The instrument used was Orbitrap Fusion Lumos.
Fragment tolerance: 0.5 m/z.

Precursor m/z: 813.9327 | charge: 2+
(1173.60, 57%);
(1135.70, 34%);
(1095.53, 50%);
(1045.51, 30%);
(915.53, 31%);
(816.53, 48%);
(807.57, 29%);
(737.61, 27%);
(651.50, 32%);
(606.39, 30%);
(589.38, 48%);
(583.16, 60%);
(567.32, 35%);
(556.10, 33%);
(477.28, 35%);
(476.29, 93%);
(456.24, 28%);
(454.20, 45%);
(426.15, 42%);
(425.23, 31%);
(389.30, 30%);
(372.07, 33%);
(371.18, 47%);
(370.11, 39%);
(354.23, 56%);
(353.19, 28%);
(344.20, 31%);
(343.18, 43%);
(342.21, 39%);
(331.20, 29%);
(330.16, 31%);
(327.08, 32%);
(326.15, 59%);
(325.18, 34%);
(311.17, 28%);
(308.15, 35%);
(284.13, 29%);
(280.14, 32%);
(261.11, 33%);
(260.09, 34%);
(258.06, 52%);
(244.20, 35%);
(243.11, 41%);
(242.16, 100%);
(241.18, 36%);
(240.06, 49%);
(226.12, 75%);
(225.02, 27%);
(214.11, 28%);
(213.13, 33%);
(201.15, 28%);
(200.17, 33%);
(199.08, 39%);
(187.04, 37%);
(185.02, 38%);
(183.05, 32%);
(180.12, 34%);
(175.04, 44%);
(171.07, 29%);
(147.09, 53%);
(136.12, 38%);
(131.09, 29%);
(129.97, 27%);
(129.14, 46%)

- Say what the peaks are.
  y1 +K 147.09; y2 +L 260.09; y3 +E 389.30; y4 +S 476.29; y5 +L 589.38; y7 +NL 816.53; y8 +V 915.53; y10 +EE 1173.60; y11 2+ +Q 651.50; b2 +[Gln->pyro-Glu]-QT 213.13; b3 +L 326.15; b4 +Q 454.20; b5 +E 583.16; y2-H2O 242.16; b3-H2O 308.15; a2 185.02; y4 isotope 477.28

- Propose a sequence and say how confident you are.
  [Gln->pyro-Glu]-QTLQEEVNLLSELK
Estimated confidence: firm

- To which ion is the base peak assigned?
  m/z 242.16, ion y2-H2O, the last 2 residues (LK), charge 1+ after loss of water.

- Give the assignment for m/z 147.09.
  m/z 147.09 corresponds to y1, i.e. the last residue (K), charge 1+.

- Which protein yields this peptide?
  Centromere-associated protein E (Cenpe, Q6RT24), residues 737 to 750.